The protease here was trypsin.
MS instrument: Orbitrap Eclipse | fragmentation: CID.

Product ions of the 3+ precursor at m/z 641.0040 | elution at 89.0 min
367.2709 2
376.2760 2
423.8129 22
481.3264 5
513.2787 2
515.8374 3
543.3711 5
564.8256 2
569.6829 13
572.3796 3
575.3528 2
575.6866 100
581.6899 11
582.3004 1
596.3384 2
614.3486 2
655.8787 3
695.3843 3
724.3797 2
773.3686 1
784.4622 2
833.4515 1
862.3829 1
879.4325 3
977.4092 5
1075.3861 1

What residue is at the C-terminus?
K = lysine.

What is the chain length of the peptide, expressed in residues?
The peptide is 11 residues long.

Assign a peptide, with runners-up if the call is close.
[+42.0106]-SNIRS[+79.9663]LS[+79.9663]DLK[+229.1629]K[+229.1629] [98%]

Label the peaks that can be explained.
376.2760 is y1; 367.2709 is y2^2; 423.8129 is y3^2; 481.3264 is y4^2; 564.8256 is y5^2; 513.2787 is b4; 1075.3861 is b8; 773.3686 is b10^2; 515.8374 is y5-H3PO4^2; 572.3796 is y6-H3PO4^2; 655.8787 is y7-H3PO4^2; 582.3004 is b5-H3PO4; 695.3843 is b6-H3PO4; 862.3829 is b7-H3PO4; 977.4092 is b8-H3PO4; 724.3797 is b10-H3PO4^2

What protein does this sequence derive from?
Ubiquitin regulatory protein, putative (PF3D7_0808300, Q8IAS1), residues 2 to 12.

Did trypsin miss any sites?
Total missed: 2 (after R4 and K10).

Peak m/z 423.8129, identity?
m/z 423.8129 = y3^2; the last 3 residues (LKK), charge 2+.